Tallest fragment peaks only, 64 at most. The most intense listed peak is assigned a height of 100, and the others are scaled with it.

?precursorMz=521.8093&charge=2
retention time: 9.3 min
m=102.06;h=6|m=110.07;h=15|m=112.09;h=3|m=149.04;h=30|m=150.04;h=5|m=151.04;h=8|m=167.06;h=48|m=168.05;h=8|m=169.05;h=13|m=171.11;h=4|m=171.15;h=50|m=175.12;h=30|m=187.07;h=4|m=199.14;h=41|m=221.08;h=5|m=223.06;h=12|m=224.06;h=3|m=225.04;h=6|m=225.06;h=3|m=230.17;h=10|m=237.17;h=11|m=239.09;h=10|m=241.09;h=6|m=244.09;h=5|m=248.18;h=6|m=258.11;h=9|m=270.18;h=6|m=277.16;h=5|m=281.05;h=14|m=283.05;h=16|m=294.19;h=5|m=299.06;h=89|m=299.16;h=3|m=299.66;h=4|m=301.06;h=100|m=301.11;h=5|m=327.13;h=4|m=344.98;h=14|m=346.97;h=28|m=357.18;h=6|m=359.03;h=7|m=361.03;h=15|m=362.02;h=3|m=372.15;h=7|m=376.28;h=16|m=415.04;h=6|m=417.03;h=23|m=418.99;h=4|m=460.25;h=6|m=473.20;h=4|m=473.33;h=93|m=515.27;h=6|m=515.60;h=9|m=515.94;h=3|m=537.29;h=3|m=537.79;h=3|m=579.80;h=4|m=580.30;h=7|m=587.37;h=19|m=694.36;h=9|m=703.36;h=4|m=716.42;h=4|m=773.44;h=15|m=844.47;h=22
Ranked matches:
- VVAGENPK(tmt), 0.99
Error: +1.8 ppm; Intensity explained: 33%; Cleavages seen: 6 of 7; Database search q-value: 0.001; Protein: Branched-chain-amino-acid aminotransferase (ilvE, A0A6P1ZGY0); Location: 289-296; Observed mass: 1041.604 Da
Matched peaks: {"102.06": "immonium E", "171.15": "a2", "199.14": "b2", "230.17": "intact tag", "258.11": "AGE internal", "270.18": "b3", "301.11": "GEN internal", "357.18": "VAGE internal", "372.15": "AGEN internal", "376.28": "y1", "473.33": "y2", "587.37": "y3", "716.42": "y4", "773.44": "y5", "844.47": "y6"}

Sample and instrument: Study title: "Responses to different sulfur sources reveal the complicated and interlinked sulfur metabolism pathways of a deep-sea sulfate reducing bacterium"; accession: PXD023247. Sample species: Oceanidesulfovibrio marinus. Recorded for this sample: run type: fraction series; strain: CS1; material: cells. The protein sample was treated with trypsin for digestion. MS2 spectra: HCD, acquired on Q Exactive Plus.